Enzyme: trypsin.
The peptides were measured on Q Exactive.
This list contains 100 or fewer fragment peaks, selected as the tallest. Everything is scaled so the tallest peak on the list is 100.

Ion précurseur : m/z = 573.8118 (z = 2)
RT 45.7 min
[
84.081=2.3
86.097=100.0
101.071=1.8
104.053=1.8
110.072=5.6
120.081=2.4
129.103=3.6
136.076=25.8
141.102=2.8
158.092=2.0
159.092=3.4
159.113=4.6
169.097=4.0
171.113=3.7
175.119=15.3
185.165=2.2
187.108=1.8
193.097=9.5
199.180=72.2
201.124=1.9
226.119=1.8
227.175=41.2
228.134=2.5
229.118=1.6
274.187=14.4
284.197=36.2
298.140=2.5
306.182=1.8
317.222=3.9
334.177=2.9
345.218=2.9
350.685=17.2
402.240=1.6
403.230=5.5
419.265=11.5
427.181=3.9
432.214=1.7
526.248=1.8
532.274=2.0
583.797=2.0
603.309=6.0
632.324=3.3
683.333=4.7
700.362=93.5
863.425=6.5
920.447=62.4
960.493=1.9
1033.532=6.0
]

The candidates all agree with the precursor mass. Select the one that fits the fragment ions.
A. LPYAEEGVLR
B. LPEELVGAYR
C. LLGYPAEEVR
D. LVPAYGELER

Selected: C, LLGYPAEEVR. How many b and y ions does each candidate match? 2 for A, 2 for B, 13 for C and 3 for D.

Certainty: 99%
Assignments: {"86.10": "imm(L/I)", "136.08": "imm(Y)", "141.10": "internal PA-CO", "158.09": "y1-NH3", "169.10": "internal PA", "171.11": "internal LG", "175.12": "y1", "199.18": "a2", "201.12": "internal EV-CO", "227.18": "b2", "229.12": "internal EV", "274.19": "y2", "284.20": "b3", "298.14": "internal PAE", "334.18": "internal LGY", "350.69": "y6 2+", "403.23": "y3", "427.18": "internal PAEE", "432.21": "y7 2+", "526.25": "internal PAEEV", "532.27": "y4", "603.31": "y5", "683.33": "y6-NH3", "700.36": "y6", "863.43": "y7", "920.45": "y8", "1033.53": "y9"}